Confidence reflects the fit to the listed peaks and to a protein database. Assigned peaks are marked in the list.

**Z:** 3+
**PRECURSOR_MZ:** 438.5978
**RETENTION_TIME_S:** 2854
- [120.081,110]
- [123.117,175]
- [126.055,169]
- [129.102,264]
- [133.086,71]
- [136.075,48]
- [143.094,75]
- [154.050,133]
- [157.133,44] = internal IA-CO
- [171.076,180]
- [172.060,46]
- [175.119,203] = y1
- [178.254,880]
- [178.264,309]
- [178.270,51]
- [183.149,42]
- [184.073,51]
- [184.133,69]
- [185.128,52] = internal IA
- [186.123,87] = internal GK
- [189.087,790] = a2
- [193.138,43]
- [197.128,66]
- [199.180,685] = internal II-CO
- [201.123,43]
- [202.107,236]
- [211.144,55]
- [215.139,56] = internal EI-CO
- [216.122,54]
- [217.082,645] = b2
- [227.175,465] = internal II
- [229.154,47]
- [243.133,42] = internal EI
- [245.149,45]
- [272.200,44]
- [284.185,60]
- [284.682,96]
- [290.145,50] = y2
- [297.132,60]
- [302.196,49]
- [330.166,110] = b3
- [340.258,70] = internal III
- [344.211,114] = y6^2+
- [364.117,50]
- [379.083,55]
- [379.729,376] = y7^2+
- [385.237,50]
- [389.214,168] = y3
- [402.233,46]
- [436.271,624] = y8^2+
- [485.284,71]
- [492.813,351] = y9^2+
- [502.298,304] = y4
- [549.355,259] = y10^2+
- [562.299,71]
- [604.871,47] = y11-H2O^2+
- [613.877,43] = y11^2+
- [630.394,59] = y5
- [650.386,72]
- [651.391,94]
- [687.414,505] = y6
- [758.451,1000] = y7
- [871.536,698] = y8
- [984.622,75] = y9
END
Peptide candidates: {"SEIIIAGKLVDR": "99%"}
Molecular formula: C58H104N16O18
Theoretical neutral mass: 1312.7715 Da
Explained intensity: 66%
Backbone bonds with an ion: 11 of 11
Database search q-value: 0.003
Taxon: Homo sapiens
Residues the ladder does not order: none

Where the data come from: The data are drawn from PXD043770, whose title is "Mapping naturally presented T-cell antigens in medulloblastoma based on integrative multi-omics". Species sampled: Homo sapiens. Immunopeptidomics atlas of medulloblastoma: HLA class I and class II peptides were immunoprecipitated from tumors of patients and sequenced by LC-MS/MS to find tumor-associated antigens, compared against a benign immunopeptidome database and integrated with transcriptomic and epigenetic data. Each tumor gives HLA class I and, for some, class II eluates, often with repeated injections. Conditions of this sample: material: brain tumor tissue; clinical group: medulloblastoma; extract: HLA class II immunoprecipitation (Tü39 and L243). Enzyme field: none; sample not digested. Acquisition: HCD on Orbitrap Fusion Lumos.